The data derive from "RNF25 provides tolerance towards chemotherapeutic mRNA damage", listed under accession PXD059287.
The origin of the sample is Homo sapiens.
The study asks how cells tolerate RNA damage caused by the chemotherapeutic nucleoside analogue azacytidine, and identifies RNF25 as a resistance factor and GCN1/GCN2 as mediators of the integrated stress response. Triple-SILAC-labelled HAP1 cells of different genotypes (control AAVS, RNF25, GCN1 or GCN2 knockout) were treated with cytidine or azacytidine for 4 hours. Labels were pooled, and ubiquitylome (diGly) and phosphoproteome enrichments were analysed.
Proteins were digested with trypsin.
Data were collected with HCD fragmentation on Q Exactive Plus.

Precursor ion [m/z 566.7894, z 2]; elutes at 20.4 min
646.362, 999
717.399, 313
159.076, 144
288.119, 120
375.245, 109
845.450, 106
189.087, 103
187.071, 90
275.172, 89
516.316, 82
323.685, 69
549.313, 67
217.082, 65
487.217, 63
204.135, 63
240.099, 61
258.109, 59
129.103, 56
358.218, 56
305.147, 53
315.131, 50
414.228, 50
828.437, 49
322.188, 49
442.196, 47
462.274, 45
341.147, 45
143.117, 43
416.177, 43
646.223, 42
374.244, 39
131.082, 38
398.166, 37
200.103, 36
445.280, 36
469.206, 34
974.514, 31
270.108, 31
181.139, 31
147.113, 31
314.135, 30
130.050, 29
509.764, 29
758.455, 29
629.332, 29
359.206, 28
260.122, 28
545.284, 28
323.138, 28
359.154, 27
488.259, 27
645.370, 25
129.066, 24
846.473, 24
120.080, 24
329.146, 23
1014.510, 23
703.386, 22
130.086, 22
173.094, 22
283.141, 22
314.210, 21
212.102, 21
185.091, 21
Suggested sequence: TGEQAPSSPPR[Label:13C(6)] (99%)
PTMs: a heavy SILAC label on R11 | Elemental formula: C40[13C]6H75N15O18 | Explained intensity: 69% | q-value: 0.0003 | Source protein: Receptor-type tyrosine-protein phosphatase F (PTPRF, P10586) | Protein positions: 408-418 | Taxon: Homo sapiens
What each peak is:
y1	181.14
y3	375.25
y4	462.27
y5	549.31
y6	646.36
y6++	323.69
y7	717.40
y7++	359.21
y8	845.45
y9	974.51
b2	159.08
b3	288.12
b4	416.18
b5	487.22
y3-NH3	358.22
y6-NH3	629.33
y8-NH3	828.44
y8-H2O++	414.23
y10-NH3	1014.51
b3-H2O	270.11
b4-H2O	398.17
b5-H2O	469.21
a2	131.08
a3	260.12
int. PS	185.09
int. GE	187.07
int. QA	200.10
int. EQ-H2O	240.10
int. EQ	258.11
int. GEQ	315.13
int. EQA	329.15